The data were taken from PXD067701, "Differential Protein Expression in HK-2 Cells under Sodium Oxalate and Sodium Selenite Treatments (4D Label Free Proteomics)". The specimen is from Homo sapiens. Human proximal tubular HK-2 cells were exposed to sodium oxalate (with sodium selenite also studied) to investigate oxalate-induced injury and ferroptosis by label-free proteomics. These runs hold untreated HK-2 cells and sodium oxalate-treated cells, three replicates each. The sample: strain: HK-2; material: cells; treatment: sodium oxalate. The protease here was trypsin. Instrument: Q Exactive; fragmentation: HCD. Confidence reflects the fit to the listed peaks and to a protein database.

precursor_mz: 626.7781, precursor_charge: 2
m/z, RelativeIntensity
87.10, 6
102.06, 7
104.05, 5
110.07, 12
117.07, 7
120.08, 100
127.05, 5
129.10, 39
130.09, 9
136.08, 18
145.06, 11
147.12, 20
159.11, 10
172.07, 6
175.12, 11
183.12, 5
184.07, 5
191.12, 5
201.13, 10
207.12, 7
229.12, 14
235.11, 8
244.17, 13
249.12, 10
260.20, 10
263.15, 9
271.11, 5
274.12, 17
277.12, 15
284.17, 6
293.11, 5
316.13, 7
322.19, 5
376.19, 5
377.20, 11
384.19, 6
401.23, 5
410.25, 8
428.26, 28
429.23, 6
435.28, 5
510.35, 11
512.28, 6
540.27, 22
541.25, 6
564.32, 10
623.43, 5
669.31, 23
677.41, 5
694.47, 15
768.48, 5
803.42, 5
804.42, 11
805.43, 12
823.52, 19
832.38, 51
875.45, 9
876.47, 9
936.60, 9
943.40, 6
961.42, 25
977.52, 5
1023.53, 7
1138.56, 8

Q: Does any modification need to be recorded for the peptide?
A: No, nothing to report.

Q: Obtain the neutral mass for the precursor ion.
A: 1251.542 Da [(m/z − 1.00728) × 2].

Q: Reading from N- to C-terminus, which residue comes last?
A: Arginine, written R.

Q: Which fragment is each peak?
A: 102.06 is imm. E, 104.05 is imm. M, 117.07 is a(2), 120.08 is imm. F, 127.05 is b(2)-18, 136.08 is imm. Y, 145.06 is b(2), 175.12 is y(1), 207.12 is SF-28 internal, 235.11 is SF internal, 249.12 is FE-28 internal, 274.12 is b(3)-18, 277.12 is FE internal, 377.20 is y(3), 540.27 is y(4), 669.31 is y(5), 832.38 is y(6), 943.40 is y(7)-18, 961.42 is y(7)

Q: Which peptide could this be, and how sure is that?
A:
* GSFEYEYAMR - firm, 99%

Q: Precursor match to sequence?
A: Referenced to the computed m/z of 626.7688, the error is +14.9 ppm.

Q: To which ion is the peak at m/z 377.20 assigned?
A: m/z 377.20 = y(3); the last 3 residues (AMR), charge 1+.

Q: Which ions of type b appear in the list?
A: b2.

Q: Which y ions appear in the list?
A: y1, y3, y4, y5, y6 and y7.